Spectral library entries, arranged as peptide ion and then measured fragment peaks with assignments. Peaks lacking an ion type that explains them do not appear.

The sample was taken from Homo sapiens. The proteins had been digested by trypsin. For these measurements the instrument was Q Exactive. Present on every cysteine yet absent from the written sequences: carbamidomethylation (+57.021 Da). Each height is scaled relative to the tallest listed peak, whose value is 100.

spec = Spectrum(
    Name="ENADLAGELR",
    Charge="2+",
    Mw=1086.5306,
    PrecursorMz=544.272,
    data=[(773.415,100,"y7"),(658.388,95,"y6"),(844.453,84,"y8"),(474.267,57,"y4"),(412.146,26,"b4-H2O"),(288.203,18,"y2"),(226.082,12,"b2-H2O"),(297.119,10,"b3-H2O"),(244.093,5,"b2"),(175.119,4,"y1"),(271.176,2,"y2-NH3"),(417.248,2,"y3"),(300.156,2,"internal ADL"),(216.097,2,"a2"),(227.066,1,"b2-NH3")]
)
How sure: 99%